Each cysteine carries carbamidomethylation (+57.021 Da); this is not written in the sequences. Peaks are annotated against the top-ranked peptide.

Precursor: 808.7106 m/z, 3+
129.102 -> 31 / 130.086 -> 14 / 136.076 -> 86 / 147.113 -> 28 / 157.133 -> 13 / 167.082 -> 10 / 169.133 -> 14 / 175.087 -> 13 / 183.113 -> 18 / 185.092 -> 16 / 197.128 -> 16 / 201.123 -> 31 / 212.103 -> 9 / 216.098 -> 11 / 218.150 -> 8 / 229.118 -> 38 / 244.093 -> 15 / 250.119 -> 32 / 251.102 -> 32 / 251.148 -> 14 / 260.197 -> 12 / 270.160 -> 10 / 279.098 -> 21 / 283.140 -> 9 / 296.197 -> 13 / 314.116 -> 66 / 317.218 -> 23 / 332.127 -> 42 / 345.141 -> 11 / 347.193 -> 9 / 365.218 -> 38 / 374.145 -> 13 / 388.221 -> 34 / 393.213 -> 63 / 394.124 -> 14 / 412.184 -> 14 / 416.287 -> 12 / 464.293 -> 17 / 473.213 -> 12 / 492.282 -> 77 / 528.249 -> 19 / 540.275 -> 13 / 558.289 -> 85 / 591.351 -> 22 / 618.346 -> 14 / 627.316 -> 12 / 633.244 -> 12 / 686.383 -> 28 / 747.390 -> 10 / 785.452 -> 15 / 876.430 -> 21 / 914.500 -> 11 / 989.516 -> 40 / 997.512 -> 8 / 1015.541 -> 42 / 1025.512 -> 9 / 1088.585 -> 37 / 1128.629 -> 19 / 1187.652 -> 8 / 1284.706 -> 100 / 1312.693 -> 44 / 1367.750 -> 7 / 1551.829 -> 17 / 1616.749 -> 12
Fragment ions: y(1) +K (147.113) | y(3) +AE (347.193) | y(5) +PN (558.289) | y(6) +K (686.383) | y(7) +V (785.452) | y(8) +E (914.500) | y(9) +T (1015.541) | y(10) +L (1128.629) | b(2) +ID (229.118) | y(1)-18 (129.102) | y(1)-17 (130.086) | y(5)-18 (540.275) | y(11)-18 (1312.693) | a(2) (201.123) | internal PNA (283.140) | internal DQT (345.141) | internal DYD (394.124) | internal PNAE (412.184) | Y immonium (136.076)
Peptide matches:
1) IDYDDQTNEW[Oxidation]LTEVKPNAEK (confidence 35%)

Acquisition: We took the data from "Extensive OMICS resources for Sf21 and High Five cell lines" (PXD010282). The study covers Spodoptera frugiperda and Trichoplusia ni. Conditions of this sample: strain: Sf21; material: cells; extract: tryptic peptides, high pH reversed-phase prefractionated; method: MaxQuant Andromeda peak list, HCD FTMS. Digest: trypsin. Charge deconvolution was applied to those fragments whose charge was readable.